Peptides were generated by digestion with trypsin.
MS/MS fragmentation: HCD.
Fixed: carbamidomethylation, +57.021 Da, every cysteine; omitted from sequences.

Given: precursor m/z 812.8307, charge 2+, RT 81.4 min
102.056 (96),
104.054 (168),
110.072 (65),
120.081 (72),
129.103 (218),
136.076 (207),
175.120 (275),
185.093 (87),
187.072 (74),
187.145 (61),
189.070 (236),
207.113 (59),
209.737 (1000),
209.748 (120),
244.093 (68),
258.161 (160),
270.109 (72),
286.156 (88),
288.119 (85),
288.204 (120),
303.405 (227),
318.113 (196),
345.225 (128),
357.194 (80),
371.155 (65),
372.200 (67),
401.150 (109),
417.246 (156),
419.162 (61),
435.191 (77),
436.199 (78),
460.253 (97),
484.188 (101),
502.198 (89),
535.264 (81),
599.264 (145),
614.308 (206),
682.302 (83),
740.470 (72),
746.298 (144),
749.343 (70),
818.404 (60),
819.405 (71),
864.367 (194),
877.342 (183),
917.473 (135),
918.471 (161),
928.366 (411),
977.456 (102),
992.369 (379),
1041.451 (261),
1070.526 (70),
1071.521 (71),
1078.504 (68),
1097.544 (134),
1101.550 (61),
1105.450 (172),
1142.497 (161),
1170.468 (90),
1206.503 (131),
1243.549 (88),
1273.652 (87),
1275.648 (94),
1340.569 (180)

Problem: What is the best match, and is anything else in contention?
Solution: MGETTIDMM[Oxidation]YGGM[Oxidation]R
Est. probability: 95%

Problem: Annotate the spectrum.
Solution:
ion	m/z
y1	175.120
y4	436.199
y5	599.264
y6	746.298
y7	877.342
y8	992.369
y9	1105.450
y10	1206.503
b2	189.070
b3	318.113
b4	419.162
y4-CH4SO	372.200
y5-CH4SO	535.264
y6-CH4SO	682.302
y8-CH4SO	928.366
y9-CH4SO	1041.451
y10-CH4SO	1142.497
y11-CH4SO	1243.549
b4-H2O	401.150
b5-H2O	502.198
internal-GET-H2O	270.109
internal-GET	288.119
E immonium	102.056
M immonium	104.054
Y immonium	136.076